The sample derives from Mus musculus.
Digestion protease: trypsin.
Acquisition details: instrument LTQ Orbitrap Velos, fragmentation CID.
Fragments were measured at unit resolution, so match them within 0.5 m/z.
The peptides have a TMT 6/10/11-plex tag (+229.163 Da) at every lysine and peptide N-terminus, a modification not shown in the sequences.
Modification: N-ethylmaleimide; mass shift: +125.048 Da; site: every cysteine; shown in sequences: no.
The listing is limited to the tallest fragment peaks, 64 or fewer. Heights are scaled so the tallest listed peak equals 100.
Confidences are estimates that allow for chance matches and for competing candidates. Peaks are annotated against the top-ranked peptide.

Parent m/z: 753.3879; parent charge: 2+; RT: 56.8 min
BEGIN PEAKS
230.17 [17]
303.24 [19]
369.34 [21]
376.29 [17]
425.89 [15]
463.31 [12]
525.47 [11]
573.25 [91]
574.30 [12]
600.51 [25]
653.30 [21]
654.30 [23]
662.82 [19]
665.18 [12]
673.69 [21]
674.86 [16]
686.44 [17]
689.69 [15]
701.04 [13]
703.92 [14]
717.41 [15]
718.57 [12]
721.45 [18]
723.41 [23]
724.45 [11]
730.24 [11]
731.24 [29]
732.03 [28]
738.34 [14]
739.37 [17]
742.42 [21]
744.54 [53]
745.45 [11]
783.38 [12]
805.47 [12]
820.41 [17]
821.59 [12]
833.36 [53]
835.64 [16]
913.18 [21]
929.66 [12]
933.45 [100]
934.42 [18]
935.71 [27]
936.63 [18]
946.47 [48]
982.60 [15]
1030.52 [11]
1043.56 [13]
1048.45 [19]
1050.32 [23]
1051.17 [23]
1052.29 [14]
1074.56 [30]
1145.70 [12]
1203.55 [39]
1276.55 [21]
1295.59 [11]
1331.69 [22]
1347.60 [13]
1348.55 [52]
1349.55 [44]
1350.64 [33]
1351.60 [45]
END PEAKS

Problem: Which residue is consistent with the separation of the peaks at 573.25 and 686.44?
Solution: The gap amounts to 113.19; the matching residue is leucine or isoleucine (L/I) at residue mass 113.08.

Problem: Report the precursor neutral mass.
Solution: Take the m/z, subtract 1.00728, multiply what remains by 2, and you get 1504.761 Da.

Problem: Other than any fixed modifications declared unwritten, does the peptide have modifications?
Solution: No reportable modification.

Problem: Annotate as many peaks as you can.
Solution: 303.24 is y3; 573.25 is b2; 574.30 is b2 13C; 686.44 is b3; 744.54 is precursor-18^2+; 805.47 is a4; 820.41 is y7; 833.36 is b4; 933.45 is y8; 934.42 is y8 13C; 946.47 is b5; 1030.52 is y9-18; 1048.45 is y9; 1074.56 is b6; 1203.55 is b7; 1331.69 is b9

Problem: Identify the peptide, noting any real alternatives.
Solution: CDLFIQEGAR
Match confidence: 99%

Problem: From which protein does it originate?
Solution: Cytokine-like nuclear factor N-PAC (Glyr1, D3YYT1), residues 302 to 311.

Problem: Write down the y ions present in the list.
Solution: y3, y7, y8 and y9.

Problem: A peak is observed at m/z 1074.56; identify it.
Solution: Peak at m/z 1074.56, assigned b6: the first 6 residues (CDLFIQ), charge 1+.

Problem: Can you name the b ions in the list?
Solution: b2, b3, b4, b5, b6, b7 and b9.